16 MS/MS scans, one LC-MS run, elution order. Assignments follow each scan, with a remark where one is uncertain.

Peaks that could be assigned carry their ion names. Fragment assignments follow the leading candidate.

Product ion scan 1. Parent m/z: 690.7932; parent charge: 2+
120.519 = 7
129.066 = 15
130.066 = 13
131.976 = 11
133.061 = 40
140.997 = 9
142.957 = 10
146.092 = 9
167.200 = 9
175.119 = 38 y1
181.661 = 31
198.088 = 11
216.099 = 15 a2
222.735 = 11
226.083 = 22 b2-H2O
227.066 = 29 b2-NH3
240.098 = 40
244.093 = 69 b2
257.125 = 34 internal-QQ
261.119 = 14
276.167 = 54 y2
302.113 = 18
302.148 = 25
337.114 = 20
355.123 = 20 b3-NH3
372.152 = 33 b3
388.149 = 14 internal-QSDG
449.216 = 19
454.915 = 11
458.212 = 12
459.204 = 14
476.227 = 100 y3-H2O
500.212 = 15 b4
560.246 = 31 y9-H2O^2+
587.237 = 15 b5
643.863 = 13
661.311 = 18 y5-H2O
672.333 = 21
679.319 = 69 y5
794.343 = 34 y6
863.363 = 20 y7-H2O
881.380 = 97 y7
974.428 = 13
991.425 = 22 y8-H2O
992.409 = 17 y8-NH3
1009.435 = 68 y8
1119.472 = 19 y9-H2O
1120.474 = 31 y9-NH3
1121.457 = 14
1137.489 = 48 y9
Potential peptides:
1. DQQQSDGQW[Dioxidation]TR (0.85)
Mods: dioxidation on W9
Monoisotopic mass: 1379.5702 Da
Precursor error: +1.2 ppm
Residues whose order the peaks leave open: D1-Q2, G7-W9

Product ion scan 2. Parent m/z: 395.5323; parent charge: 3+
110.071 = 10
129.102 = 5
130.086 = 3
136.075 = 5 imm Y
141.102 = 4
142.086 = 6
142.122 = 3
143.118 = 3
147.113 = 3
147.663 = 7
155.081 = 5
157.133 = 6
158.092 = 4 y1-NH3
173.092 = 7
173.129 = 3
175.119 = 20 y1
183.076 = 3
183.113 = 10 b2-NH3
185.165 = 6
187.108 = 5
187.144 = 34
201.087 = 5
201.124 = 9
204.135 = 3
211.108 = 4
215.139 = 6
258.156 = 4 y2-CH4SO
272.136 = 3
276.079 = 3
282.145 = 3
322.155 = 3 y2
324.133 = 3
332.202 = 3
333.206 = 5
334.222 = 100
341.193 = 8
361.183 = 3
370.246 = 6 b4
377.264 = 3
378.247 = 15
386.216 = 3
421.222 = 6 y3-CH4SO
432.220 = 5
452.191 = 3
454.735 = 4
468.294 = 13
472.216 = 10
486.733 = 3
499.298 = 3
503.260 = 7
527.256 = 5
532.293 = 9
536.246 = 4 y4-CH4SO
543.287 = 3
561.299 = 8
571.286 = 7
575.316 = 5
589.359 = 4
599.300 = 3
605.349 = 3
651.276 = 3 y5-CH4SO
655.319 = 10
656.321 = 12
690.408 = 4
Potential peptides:
1. KAIGVDDYM[Oxidation]R via the M+1 peak (0.40)

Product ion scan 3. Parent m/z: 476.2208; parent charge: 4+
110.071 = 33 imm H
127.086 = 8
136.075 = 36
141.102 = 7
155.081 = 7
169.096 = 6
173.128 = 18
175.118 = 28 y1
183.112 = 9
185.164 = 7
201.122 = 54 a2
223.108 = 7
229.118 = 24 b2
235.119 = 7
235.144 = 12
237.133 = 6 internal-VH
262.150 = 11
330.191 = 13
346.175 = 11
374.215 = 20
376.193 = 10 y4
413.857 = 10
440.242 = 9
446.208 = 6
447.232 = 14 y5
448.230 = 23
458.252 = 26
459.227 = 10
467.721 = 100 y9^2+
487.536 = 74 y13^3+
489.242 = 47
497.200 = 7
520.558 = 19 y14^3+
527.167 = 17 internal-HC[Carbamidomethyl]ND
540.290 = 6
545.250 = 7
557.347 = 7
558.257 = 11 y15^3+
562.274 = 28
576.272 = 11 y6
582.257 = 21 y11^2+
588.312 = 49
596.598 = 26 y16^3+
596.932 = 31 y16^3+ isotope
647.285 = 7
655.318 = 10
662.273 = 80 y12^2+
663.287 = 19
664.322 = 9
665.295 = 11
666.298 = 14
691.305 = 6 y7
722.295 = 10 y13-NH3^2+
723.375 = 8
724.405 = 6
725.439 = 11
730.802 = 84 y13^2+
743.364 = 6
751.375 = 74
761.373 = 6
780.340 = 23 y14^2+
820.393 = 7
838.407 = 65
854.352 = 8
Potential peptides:
1. IDLVHC[Carbamidomethyl]NDSRDEAGSGR via the M+1 peak (0.99)
Mods: carbamidomethylation on C6
Monoisotopic mass: 1899.8493 Da
Residues whose order the peaks leave open: N7-D8, S9-R10, G14-G16

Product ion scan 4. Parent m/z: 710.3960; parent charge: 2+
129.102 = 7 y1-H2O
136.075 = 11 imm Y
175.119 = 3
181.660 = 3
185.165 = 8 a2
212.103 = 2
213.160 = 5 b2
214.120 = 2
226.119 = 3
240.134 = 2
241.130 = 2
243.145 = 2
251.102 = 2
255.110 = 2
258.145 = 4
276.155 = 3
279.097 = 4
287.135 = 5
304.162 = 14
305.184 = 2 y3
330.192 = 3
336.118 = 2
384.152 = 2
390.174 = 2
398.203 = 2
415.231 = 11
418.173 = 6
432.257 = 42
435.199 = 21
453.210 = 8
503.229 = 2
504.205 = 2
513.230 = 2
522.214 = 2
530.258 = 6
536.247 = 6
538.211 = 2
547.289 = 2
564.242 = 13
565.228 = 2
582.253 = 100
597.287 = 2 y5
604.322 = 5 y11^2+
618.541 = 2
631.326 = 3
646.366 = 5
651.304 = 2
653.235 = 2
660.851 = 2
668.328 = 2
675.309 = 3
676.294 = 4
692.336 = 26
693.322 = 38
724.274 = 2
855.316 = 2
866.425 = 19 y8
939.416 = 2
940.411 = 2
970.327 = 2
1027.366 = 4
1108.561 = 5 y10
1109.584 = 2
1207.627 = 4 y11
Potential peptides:
1. VIVNKPATEYTGK (0.80)

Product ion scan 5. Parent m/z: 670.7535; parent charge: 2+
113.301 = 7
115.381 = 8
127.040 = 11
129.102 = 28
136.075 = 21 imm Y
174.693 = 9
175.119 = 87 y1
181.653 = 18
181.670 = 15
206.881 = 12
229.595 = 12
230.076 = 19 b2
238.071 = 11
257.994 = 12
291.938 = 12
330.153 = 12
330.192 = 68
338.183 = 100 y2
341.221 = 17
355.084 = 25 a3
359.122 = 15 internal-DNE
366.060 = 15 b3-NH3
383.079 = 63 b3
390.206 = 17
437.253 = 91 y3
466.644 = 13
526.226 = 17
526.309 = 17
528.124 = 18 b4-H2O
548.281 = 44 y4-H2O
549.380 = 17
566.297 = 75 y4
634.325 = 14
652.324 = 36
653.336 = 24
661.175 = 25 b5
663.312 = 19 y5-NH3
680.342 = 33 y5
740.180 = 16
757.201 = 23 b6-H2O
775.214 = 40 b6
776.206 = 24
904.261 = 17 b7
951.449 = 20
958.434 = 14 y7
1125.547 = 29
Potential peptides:
1. NDEYDNEVYR with an aluminium ion in place of three protons (+23.958 Da); the site is not settled (0.90)

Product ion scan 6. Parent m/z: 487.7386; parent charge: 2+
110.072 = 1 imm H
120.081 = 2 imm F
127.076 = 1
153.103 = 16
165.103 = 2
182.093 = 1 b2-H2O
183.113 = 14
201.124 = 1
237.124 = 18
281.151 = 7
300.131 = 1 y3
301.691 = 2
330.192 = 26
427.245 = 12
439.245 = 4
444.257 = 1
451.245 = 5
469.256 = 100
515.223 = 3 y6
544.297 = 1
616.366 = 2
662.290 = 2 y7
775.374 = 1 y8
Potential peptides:
1. QALFGASHGS (0.90)
Mods: none
Monoisotopic mass: 973.4617 Da
Precursor error: +0.9 ppm
Residues whose order the peaks leave open: Q1-A2, G5-S7, H8-S10

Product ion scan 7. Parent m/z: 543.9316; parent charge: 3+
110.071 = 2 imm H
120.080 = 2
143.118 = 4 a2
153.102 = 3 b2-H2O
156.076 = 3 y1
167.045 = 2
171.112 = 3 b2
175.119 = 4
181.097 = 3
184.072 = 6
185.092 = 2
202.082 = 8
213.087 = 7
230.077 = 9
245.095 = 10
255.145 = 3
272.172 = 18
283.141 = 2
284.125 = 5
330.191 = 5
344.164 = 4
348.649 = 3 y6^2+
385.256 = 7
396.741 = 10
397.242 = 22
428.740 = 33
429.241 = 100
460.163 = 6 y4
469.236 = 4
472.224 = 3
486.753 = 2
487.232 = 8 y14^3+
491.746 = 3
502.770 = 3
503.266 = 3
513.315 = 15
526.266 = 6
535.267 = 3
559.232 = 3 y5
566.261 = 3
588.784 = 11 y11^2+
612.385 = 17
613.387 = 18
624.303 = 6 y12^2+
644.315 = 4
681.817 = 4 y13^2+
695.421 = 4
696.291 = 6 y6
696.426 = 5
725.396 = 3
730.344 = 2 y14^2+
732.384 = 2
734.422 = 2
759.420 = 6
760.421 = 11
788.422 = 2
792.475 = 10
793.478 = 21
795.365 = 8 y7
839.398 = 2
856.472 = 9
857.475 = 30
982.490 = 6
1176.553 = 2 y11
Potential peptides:
1. VAPDAPNAVVHVSC[Carbamidomethyl]GH (0.90)
Mods: carbamidomethylation on C14
Monoisotopic mass: 1628.7729 Da
Precursor error: +0.0 ppm
Residues whose order the peaks leave open: V1-A2, P6-V9, S13-G15

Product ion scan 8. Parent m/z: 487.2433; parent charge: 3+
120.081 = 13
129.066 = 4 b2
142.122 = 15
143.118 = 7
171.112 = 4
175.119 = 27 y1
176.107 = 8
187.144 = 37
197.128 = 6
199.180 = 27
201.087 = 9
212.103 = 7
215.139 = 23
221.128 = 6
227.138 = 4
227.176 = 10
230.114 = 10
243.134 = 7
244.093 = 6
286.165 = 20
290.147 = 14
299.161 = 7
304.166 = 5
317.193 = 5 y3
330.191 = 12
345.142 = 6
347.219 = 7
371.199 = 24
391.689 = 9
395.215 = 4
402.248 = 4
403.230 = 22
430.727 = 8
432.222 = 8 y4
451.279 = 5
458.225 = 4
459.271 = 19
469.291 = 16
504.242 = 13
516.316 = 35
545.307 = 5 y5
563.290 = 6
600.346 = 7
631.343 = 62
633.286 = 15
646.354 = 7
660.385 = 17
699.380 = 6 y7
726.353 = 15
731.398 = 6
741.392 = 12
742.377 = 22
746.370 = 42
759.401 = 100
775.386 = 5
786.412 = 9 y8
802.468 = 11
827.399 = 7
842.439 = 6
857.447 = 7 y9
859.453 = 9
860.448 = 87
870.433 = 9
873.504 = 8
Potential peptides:
1. GASSAASAASAT[Dehydrated]IDAAR (0.20)
2. GASSAASAAS[Dehydrated]ATIDAAR (0.10)

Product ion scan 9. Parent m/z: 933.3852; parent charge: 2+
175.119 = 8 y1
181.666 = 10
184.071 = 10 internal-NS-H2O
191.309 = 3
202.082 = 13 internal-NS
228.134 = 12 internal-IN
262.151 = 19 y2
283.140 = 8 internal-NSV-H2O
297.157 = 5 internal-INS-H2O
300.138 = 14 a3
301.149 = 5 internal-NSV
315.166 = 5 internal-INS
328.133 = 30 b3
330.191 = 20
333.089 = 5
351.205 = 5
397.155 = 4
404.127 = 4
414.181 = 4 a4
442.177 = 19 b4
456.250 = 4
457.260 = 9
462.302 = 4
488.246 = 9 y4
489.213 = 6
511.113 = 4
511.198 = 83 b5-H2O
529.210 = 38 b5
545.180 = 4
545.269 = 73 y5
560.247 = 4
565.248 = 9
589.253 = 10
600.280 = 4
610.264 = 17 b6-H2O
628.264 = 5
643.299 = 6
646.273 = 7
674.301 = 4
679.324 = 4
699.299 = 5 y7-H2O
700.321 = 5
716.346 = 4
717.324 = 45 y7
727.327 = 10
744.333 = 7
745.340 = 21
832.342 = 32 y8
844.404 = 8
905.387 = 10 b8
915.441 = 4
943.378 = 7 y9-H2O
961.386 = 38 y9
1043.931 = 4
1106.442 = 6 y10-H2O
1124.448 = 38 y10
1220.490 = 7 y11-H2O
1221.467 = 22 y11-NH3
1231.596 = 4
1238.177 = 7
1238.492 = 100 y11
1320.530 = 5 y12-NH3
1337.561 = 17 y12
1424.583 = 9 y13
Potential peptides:
1. C[Pyro-carbamidomethyl]AINSVNYEDGDGPESR (0.70)

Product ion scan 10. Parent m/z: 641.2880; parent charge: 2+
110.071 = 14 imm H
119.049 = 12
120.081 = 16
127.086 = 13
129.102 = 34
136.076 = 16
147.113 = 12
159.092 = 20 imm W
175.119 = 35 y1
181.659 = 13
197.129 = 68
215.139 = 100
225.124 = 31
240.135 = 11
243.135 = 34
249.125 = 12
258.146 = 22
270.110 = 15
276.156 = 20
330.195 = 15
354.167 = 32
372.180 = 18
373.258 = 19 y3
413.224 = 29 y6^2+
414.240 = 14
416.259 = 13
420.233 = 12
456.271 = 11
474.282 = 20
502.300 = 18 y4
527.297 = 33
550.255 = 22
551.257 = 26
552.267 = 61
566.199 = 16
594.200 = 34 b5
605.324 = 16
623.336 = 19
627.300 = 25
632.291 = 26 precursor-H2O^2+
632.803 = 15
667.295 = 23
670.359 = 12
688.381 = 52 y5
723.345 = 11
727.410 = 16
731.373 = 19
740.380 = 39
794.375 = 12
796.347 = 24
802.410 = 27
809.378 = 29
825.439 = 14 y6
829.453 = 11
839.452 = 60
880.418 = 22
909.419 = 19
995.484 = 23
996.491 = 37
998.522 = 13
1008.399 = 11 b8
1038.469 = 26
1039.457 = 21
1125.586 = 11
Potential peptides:
1. C[Pyro-carbamidomethyl]PSEHWEVVR (0.70)

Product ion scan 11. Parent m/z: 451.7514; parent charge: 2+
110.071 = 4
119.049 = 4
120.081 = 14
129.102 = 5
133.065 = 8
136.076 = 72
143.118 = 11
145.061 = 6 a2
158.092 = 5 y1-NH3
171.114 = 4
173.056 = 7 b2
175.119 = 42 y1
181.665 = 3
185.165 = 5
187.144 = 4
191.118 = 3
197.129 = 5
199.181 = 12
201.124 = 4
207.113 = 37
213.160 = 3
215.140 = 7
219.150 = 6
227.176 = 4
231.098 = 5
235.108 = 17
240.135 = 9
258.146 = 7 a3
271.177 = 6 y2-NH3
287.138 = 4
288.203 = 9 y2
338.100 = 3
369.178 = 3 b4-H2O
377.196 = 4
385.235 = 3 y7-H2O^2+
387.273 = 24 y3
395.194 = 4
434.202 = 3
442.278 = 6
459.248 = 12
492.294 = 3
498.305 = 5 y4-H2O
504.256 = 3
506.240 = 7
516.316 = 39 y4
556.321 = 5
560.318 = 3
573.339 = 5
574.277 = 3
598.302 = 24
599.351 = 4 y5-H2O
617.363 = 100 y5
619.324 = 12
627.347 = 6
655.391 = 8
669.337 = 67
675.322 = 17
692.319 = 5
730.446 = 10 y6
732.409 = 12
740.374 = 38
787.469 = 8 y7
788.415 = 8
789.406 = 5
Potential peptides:
1. N[Deamidated]GLTEVLR (0.99)
Mods: deamidation on N1
Monoisotopic mass: 901.4869 Da
Precursor error: +1.5 ppm
Residues whose order the peaks leave open: none

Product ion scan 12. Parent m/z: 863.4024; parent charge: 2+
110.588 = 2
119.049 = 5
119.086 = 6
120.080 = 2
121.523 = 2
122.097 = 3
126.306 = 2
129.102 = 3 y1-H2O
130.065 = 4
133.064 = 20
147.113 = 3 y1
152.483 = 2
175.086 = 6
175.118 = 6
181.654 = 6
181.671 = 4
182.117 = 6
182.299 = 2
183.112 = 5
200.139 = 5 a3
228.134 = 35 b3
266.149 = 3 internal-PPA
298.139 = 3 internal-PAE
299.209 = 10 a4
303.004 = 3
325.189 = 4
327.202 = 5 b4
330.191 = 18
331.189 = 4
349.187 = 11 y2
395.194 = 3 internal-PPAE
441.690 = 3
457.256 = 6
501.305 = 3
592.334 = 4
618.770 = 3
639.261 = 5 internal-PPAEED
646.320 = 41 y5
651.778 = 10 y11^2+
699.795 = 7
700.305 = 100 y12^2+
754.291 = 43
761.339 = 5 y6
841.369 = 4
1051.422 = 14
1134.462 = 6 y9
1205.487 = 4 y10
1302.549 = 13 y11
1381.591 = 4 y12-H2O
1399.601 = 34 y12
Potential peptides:
1. AGVVPPAEEDDPAEW[Oxidation]K (0.75)

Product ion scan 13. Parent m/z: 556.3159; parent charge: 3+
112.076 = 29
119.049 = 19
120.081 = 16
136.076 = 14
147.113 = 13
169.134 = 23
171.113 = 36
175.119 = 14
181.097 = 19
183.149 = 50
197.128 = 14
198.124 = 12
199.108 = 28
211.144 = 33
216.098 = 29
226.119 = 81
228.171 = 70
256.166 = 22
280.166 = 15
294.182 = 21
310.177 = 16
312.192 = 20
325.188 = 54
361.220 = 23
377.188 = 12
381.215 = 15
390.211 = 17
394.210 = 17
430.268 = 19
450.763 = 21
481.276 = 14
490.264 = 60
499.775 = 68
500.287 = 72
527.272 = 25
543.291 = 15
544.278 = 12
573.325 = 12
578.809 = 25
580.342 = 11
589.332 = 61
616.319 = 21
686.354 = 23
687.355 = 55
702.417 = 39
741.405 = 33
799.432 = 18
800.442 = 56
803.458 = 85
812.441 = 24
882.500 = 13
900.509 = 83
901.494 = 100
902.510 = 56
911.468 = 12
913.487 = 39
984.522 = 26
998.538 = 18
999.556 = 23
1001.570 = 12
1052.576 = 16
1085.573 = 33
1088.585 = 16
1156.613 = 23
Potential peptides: no reliable match

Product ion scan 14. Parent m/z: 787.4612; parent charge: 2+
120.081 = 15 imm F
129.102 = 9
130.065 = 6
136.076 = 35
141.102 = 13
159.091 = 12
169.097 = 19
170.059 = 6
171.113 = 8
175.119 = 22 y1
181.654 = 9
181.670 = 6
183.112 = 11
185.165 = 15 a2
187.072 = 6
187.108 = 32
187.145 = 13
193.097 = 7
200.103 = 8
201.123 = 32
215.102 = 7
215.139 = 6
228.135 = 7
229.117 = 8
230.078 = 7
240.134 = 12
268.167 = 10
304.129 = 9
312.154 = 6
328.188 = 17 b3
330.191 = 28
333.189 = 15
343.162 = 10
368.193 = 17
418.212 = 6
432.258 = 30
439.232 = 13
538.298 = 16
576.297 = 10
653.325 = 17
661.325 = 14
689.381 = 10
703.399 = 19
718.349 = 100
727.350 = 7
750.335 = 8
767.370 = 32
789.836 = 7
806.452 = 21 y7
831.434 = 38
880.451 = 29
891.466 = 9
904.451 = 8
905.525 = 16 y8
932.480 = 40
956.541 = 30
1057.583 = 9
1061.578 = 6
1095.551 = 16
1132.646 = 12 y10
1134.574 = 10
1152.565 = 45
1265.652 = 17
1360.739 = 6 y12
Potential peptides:
1. IVDINLVGTFNVLR via the M+1 peak (0.80)

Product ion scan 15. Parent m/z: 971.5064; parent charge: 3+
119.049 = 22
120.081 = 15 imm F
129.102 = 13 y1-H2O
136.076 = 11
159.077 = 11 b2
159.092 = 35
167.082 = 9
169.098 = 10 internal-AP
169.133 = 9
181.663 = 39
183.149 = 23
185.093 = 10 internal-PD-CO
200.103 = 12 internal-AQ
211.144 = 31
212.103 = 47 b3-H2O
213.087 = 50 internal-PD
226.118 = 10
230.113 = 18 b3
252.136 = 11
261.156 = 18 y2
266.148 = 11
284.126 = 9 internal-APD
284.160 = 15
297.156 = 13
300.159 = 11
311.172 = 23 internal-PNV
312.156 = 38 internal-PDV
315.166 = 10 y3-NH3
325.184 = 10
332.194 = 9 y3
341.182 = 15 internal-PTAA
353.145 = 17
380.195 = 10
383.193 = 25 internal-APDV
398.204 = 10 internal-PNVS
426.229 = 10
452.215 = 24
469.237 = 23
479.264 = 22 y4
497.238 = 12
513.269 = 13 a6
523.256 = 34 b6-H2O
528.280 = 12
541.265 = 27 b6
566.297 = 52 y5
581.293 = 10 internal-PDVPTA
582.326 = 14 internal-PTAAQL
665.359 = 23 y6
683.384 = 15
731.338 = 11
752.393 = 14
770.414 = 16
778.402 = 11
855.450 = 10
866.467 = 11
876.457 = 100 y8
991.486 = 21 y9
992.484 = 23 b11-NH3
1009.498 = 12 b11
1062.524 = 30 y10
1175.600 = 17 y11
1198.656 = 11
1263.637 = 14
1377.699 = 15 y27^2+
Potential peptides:
1. ASAPDVPTAAQLTSLLNSLADPNVSFANK (0.90)
Mods: none
Monoisotopic mass: 2911.4927 Da
Precursor error: +1.6 ppm
Residues whose order the peaks leave open: A1-S2, P4-V6, P7-Q11, L12-S18, P22-N23, N28-K29

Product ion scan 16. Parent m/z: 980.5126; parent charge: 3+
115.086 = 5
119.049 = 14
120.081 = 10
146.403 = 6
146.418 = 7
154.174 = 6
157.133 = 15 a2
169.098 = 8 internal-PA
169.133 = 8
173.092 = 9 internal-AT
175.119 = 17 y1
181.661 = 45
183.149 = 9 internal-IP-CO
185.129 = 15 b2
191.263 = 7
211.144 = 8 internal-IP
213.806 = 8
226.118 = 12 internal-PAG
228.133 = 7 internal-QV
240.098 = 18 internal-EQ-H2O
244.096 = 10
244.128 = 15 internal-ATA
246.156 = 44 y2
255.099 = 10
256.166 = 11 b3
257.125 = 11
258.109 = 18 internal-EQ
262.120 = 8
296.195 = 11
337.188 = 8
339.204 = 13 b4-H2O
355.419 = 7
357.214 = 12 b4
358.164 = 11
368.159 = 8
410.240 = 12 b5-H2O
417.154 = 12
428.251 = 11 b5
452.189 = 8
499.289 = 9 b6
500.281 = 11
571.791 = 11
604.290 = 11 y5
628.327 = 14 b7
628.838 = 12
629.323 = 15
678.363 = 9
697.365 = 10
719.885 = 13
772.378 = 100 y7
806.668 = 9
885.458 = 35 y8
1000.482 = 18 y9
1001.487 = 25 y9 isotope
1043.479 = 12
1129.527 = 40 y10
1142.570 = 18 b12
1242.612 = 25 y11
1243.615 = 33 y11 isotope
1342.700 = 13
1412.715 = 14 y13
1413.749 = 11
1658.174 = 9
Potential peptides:
1. ALATAAESAEQVLVTAAVLEDIPAGWDAR via the M+1 peak (0.99)
Mods: none
Monoisotopic mass: 2937.5084 Da
Residues whose order the peaks leave open: A1-L2, S8-V12, L13-A16, A17-V18, P23-A24, G25-D27

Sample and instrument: The sample was prepared from Mycobacterium tuberculosis H37Rv. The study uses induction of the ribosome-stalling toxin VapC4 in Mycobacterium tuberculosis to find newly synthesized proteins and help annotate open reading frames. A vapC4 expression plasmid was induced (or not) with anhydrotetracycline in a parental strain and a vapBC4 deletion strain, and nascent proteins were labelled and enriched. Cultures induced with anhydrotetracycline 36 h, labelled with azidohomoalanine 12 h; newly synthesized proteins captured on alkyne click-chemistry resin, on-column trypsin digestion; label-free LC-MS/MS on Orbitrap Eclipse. Cleaved with trypsin. The peptides were measured on Orbitrap Eclipse.